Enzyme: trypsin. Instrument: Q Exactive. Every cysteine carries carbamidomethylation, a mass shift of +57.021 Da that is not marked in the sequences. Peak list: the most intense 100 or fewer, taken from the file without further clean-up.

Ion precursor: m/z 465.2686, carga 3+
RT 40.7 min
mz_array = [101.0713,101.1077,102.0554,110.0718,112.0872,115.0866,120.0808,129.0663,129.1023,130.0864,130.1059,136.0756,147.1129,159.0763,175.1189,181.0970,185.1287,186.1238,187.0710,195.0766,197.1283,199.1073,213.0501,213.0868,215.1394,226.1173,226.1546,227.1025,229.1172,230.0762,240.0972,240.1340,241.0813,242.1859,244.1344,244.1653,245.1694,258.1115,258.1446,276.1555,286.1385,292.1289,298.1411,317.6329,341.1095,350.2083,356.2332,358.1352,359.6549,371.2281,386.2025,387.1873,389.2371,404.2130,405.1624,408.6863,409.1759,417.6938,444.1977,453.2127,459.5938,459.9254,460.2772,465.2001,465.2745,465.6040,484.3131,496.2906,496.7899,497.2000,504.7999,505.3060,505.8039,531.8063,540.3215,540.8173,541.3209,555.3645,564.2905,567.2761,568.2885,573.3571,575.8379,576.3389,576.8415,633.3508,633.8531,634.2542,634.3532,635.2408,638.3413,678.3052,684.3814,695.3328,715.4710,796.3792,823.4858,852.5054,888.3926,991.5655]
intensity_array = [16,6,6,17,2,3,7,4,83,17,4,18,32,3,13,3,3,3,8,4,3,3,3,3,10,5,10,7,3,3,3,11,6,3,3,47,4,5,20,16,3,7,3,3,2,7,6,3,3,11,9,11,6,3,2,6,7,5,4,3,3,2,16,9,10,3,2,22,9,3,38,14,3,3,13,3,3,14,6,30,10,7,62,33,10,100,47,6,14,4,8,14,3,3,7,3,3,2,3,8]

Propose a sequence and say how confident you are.
KDAAPAERPILGR (99%)

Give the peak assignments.
y1: 175.12
y5: 555.36
y6++: 356.23
y9++: 504.80
y10++: 540.32
y11++: 575.84
y12++: 633.35
b4: 386.20
y7-NH3: 823.49
y9-NH3: 991.57
y9-NH3++: 496.29
y10-NH3++: 531.81
b2-H2O: 226.12
b2-NH3: 227.10
b3-NH3: 298.14
a1: 101.11
precursor-NH3+++: 459.59
internal-AAP: 240.13
imm(E): 102.06
imm(R-NH3): 112.09
precursor-NH3+++ iso1: 459.93
y9-NH3++ iso1: 496.79
y9++ iso1: 505.31
y9++ iso2: 505.80
y11++ iso1: 576.34
y11++ iso2: 576.84
y12++ iso1: 633.85
y12++ iso2: 634.35

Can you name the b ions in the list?
b4.